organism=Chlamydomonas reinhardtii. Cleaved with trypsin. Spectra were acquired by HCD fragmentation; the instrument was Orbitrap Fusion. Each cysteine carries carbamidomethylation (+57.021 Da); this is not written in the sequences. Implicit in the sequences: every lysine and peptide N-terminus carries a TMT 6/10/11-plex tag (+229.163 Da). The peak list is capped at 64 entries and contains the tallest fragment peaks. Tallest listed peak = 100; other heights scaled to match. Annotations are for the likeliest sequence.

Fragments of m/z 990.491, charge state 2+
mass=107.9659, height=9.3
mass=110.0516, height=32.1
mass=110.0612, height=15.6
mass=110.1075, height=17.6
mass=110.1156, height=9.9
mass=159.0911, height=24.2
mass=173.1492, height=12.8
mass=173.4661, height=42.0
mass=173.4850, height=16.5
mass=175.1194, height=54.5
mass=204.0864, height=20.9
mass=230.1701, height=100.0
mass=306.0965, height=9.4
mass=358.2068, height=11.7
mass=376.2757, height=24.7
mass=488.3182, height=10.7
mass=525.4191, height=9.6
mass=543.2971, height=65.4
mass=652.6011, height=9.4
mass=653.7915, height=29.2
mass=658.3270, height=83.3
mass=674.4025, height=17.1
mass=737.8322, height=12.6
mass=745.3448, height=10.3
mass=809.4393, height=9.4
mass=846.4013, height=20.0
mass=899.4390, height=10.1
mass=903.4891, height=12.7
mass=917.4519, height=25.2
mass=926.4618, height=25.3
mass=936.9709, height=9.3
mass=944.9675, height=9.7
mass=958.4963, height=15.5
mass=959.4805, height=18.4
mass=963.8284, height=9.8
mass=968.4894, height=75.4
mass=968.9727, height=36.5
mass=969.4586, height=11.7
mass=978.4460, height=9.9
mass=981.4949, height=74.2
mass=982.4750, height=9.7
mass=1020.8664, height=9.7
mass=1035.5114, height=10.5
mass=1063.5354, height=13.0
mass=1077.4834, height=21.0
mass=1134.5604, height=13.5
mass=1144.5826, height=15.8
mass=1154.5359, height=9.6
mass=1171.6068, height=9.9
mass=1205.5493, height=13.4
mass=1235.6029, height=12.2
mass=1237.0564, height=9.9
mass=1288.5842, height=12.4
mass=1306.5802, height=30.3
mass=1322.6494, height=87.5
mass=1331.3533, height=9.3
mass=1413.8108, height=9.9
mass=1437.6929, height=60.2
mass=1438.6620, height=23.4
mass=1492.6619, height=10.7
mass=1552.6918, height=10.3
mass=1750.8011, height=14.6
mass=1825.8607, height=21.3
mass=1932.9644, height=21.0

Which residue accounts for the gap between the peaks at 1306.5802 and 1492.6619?
With a residue mass of 186.0793, tryptophan (W) matches the gap of 186.0817.

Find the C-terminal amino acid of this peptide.
It is arginine (R).

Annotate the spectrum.
175.1194 [y1 +R]; 488.3182 [y4 +LTV]; 674.4025 [y5 +W]; 903.4891 [y7 +QT]; 1063.5354 [y8 +C]; 1134.5604 [y9 +A]; 1235.6029 [y10 +T]; 1322.6494 [y11 +S]; 1437.6929 [y12 +D]; 1552.6918 [y13 +D]; 543.2971 [b3 +PTD]; 658.3270 [b4 +D]; 745.3448 [b5 +S]; 846.4013 [b6 +T]; 917.4519 [b7 +A]; 1077.4834 [b8 +C]; 1205.5493 [b9 +Q]; 1306.5802 [b10 +T]; 1492.6619 [b11 +W]; 358.2068 [y3-NH3]; 899.4390 [b7-H2O]; 1288.5842 [b10-H2O]; 981.4949 [parent-H2O++]; 159.0911 [imm. W]; 230.1701 [intact tag]

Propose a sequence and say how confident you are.
* PTDDSTACQTWLTVR (confident, 99%)